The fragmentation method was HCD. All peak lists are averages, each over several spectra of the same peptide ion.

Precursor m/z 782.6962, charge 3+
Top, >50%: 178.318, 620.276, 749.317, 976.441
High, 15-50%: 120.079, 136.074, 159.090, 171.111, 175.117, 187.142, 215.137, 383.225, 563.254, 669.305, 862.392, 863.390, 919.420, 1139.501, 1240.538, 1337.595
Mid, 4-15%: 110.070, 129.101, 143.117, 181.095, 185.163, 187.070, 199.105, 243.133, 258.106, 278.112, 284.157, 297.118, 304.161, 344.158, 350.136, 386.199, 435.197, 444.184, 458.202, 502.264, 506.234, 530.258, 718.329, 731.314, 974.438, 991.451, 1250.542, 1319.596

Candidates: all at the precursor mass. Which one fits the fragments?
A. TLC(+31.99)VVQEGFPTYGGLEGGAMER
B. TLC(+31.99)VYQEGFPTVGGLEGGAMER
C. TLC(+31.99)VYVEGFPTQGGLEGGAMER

The answer is TLC(+31.99)VVQEGFPTYGGLEGGAMER, option A. Matched b and y ion counts: 16 for A, 12 for B and 12 for C.

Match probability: 99%
Ion assignments:
120.079  immonium F
136.074  immonium Y
143.117  int GL-CO
171.111  int GL
175.117  y1
181.095  int PT-H2O
187.070  int EG
187.142  a2
199.105  int PT
215.137  b2
243.133  int LE
258.106  int QE
278.112  int YGG
304.161  y2
350.136  b3
435.197  y3
506.234  y4
530.258  b5-H2O
563.254  y5
620.276  y6
669.305  y13++
749.317  y7
862.392  b8
919.420  y9
976.441  y10
991.451  b9-H2O
1139.501  y11
1240.538  y12
1319.596  y13-H2O
1337.595  y13